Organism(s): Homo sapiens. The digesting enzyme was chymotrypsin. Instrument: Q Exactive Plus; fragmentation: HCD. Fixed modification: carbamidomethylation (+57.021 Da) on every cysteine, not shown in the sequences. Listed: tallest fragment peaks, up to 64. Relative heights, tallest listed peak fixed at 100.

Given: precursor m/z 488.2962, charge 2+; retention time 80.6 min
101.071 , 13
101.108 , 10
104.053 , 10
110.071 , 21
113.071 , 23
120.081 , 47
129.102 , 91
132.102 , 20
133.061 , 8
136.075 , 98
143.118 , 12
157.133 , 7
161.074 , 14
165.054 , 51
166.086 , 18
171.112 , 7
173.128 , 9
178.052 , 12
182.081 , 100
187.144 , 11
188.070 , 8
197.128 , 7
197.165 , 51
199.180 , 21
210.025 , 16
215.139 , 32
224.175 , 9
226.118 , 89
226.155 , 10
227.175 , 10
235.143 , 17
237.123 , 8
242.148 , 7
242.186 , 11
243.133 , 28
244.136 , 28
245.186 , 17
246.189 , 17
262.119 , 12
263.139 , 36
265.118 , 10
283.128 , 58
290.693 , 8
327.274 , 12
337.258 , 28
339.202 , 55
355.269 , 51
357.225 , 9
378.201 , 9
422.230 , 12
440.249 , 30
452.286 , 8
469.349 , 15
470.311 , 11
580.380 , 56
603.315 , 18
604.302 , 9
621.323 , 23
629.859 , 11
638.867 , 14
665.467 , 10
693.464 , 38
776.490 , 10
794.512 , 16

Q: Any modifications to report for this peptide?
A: Modifications to report: none.

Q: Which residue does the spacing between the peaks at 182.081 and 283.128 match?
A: For a gap of 101.047, the match is threonine (T), with residue mass 101.048.

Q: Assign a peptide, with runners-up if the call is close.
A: KLLPQLTY
ID confidence: 99%

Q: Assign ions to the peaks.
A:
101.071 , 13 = Imm-Q
101.108 , 10 = a1
104.053 , 10 = unknown
110.071 , 21 = unknown
113.071 , 23 = unknown
120.081 , 47 = unknown
129.102 , 91 = unknown
132.102 , 20 = unknown
133.061 , 8 = unknown
136.075 , 98 = Imm-Y
143.118 , 12 = unknown
157.133 , 7 = unknown
161.074 , 14 = unknown
165.054 , 51 = unknown
166.086 , 18 = unknown
171.112 , 7 = unknown
173.128 , 9 = unknown
178.052 , 12 = unknown
182.081 , 100 = y1
187.144 , 11 = unknown
188.070 , 8 = unknown
197.128 , 7 = unknown
197.165 , 51 = unknown
199.180 , 21 = unknown
210.025 , 16 = unknown
215.139 , 32 = unknown
224.175 , 9 = b2-H2O
226.118 , 89 = unknown
226.155 , 10 = unknown
227.175 , 10 = unknown
235.143 , 17 = unknown
237.123 , 8 = unknown
242.148 , 7 = unknown
242.186 , 11 = b2
243.133 , 28 = unknown
244.136 , 28 = unknown
245.186 , 17 = unknown
246.189 , 17 = unknown
262.119 , 12 = unknown
263.139 , 36 = unknown
265.118 , 10 = y2-H2O
283.128 , 58 = y2
290.693 , 8 = b5(2+)
327.274 , 12 = a3
337.258 , 28 = b3-H2O
339.202 , 55 = internal LPQ
355.269 , 51 = b3
357.225 , 9 = unknown
378.201 , 9 = y3-H2O
422.230 , 12 = unknown
440.249 , 30 = internal PQLT
452.286 , 8 = internal LLPQ
469.349 , 15 = unknown
470.311 , 11 = unknown
580.380 , 56 = b5
603.315 , 18 = y5-H2O
604.302 , 9 = y5-NH3
621.323 , 23 = y5
629.859 , 11 = unknown
638.867 , 14 = unknown
665.467 , 10 = a6
693.464 , 38 = b6
776.490 , 10 = unknown
794.512 , 16 = b7

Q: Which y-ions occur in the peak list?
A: y1, y2 and y5.

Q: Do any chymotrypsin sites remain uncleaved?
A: The number of missed sites is 2: after L2 and L6.